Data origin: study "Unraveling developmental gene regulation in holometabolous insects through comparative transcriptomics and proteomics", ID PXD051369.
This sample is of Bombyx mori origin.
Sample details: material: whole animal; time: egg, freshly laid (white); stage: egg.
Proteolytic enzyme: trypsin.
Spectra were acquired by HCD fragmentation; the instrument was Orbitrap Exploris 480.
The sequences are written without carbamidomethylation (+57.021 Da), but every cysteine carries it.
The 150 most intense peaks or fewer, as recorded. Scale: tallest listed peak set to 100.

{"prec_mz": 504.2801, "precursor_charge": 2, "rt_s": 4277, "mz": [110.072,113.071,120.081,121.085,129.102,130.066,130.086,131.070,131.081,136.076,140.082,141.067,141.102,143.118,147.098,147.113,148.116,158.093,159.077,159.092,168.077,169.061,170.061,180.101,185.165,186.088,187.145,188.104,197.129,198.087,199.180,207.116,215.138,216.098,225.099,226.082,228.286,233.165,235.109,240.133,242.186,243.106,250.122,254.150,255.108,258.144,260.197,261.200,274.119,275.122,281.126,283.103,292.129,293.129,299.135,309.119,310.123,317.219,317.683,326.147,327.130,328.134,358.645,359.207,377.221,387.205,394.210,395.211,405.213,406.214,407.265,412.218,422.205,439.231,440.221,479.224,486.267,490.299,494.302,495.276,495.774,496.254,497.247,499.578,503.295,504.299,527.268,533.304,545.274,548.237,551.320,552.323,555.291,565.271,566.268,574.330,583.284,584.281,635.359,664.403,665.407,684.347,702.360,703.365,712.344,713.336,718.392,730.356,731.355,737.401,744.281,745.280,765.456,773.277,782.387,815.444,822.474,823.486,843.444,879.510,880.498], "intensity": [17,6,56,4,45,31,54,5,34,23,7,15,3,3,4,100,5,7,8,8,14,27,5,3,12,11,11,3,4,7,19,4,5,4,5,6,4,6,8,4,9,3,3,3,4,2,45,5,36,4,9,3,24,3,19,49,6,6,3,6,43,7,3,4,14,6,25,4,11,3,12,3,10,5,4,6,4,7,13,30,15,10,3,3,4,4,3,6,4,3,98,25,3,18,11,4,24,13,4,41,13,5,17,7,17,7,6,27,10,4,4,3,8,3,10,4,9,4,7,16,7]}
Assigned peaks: [(147.113, "y(1)"), (260.197, "y(2)"), (407.265, "y(3)"), (494.302, "y(4)"), (551.320, "y(5)"), (664.403, "y(6)"), (765.456, "y(7)"), (822.474, "y(8)"), (186.088, "b(2)"), (243.106, "b(3)"), (129.102, "y(1)-H2O"), (130.086, "y(1)-NH3"), (242.186, "y(2)-H2O"), (533.304, "y(5)-H2O"), (168.077, "b(2)-H2O"), (169.061, "b(2)-NH3"), (225.099, "b(3)-H2O"), (226.082, "b(3)-NH3"), (326.147, "b(4)-H2O"), (327.130, "b(4)-NH3"), (439.231, "b(5)-H2O"), (440.221, "b(5)-NH3"), (496.254, "b(6)-H2O"), (583.284, "b(7)-H2O"), (730.356, "b(8)-H2O"), (843.444, "b(9)-H2O"), (158.093, "a(2)"), (495.276, "precursor-H2O²⁺"), (131.081, "int. GT-CO"), (141.067, "int. GT-H2O"), (159.077, "int. GT"), (187.145, "int. TL-CO"), (197.129, "int. TL-H2O"), (198.087, "int. GGT-H2O"), (215.138, "int. TL"), (216.098, "int. GGT"), (235.109, "int. SF"), (240.133, "int. LGS-H2O"), (258.144, "int. LGS"), (274.119, "int. GSF-H2O"), (292.129, "int. GSF"), (405.213, "int. LGSF"), (120.081, "Imm-F"), (121.085, "Imm-F iso1"), (148.116, "y(1) iso1"), (261.200, "y(2) iso1"), (275.122, "int. GSF-H2O iso1"), (293.129, "int. GSF iso1"), (328.134, "b(4)-NH3 iso1"), (406.214, "int. LGSF iso1"), (495.774, "precursor-H2O²⁺ iso1"), (552.323, "y(5) iso1"), (665.407, "y(6) iso1"), (731.355, "b(8)-H2O iso1")]
Peptide candidates:
1. QGGTLGSFIK (secure)
Modifications: none; Elemental formula: C45H74N12O14; Calculated monoisotopic mass: 1006.5447 Da; Precursor mass error: +0.9 ppm; Intensity explained: 64%; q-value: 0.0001; From protein: Glutathione peroxidase (gpx, Q4H1F9); Protein positions: 155-164; Taxon: Bombyx mori; Neutral mass: 1006.546 Da